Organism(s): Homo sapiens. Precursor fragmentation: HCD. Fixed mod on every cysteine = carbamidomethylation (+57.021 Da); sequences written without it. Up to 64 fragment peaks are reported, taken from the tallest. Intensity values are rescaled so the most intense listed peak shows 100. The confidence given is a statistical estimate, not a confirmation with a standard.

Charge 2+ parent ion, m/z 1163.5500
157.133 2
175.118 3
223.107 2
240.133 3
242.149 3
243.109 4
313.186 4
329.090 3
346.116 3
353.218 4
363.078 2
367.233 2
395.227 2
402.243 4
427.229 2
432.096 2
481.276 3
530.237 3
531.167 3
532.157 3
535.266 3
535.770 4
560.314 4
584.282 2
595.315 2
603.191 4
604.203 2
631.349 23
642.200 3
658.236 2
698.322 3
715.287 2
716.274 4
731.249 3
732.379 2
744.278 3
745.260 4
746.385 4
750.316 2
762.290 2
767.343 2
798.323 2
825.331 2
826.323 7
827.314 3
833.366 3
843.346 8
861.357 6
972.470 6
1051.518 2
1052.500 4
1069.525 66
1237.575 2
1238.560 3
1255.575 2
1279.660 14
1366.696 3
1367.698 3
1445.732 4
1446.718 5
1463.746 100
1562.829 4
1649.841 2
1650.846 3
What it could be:
1) LQNCCSVPSPLPPEDAGTGGLR selected as M+1 | very likely
Modified residues: only the fixed ones
Chemical formula: C96H157N29O34S2
Intensity explained: 71%
Cleavages seen: 13 of 21
From protein: Phostensin (PPP1R18, Q6NYC8)
Protein positions: 393-414
Protein's organism: Homo sapiens
Observed mass: 2325.085 Da (M+1 peak)
Residues whose order the peaks leave open: L1-Q2, N3-C5, P10-L11, P13-E14, G17-T18, G19-L21
Matched peaks:
1463.746 → y15
1069.525 → y11
631.349 → y7
1279.660 → y13
972.470 → y10
1446.718 → y15-NH3
560.314 → y6
1445.732 → y15-H2O
243.109 → int. QN
746.385 → y8
402.243 → y4
1562.829 → y16
535.770 → y11^2 iso1
1052.500 → y11-NH3
1367.698 → y14 iso1
535.266 → y11^2
1650.846 → y17 iso1
1366.696 → y14
175.118 → y1
1238.560 → b11-H2O
242.149 → b2
658.236 → b5-H2O
732.379 → y15^2
395.227 → int. PSPL
1051.518 → y11-H2O
1649.841 → y17